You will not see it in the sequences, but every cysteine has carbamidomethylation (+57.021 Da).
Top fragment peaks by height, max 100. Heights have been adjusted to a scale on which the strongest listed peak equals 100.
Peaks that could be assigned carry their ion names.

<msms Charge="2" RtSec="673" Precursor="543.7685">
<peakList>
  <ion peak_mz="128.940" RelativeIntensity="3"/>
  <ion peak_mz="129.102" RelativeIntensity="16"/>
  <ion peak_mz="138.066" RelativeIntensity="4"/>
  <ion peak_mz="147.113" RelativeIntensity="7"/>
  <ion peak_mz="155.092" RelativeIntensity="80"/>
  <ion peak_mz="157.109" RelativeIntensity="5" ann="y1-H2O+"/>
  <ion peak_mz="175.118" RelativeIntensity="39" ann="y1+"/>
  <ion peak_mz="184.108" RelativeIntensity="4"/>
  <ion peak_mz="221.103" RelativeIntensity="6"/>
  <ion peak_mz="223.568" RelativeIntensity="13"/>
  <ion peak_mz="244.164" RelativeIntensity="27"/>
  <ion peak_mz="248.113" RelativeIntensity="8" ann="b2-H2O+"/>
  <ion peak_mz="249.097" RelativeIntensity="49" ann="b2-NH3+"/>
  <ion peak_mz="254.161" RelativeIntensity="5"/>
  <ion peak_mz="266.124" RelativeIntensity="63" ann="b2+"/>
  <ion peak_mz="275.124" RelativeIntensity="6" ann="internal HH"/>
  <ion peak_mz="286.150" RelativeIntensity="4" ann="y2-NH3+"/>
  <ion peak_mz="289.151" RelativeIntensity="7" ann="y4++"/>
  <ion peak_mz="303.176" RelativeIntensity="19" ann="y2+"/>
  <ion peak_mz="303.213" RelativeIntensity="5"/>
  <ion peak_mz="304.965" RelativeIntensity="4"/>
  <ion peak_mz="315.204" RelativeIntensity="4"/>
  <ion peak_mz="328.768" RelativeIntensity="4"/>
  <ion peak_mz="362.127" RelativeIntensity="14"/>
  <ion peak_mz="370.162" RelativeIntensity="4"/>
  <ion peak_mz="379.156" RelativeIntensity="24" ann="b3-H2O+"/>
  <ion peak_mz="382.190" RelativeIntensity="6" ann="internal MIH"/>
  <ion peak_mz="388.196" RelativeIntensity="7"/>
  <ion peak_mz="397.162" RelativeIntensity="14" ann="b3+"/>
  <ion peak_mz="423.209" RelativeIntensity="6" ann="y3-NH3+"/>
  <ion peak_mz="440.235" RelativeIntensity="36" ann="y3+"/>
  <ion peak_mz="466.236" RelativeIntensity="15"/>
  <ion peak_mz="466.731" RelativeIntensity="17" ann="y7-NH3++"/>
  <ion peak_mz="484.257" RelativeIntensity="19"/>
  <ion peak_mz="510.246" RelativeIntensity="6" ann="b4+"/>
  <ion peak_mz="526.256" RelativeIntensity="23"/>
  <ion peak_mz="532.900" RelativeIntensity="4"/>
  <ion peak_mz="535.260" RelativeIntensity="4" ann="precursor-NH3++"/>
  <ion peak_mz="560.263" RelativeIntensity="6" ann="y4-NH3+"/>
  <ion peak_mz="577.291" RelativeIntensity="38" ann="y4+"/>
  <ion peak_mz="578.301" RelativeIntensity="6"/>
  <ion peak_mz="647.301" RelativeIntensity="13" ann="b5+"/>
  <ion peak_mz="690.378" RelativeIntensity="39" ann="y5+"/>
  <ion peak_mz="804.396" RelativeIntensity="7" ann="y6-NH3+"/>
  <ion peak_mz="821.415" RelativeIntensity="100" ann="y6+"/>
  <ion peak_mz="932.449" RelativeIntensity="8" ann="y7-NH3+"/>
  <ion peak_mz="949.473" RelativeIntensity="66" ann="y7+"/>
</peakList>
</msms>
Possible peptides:
* HQMIHHQR	firm, 99%
Modified residues: none
Monoisotopic mass: 1085.5301 Da
Mass error: -7.1 ppm
Bond coverage: 7 of 7
From protein: YLP motif-containing protein 1 (Ylpm1, Q9R0I7)
Position in protein: 126-133
Order not fixed by the main ion series: none

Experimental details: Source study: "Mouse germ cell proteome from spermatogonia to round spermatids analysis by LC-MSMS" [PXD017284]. In terms of species, the sample is from Mus musculus. Peptides were produced with trypsin as the protease. Instrument = Q Exactive HF; fragmentation = HCD.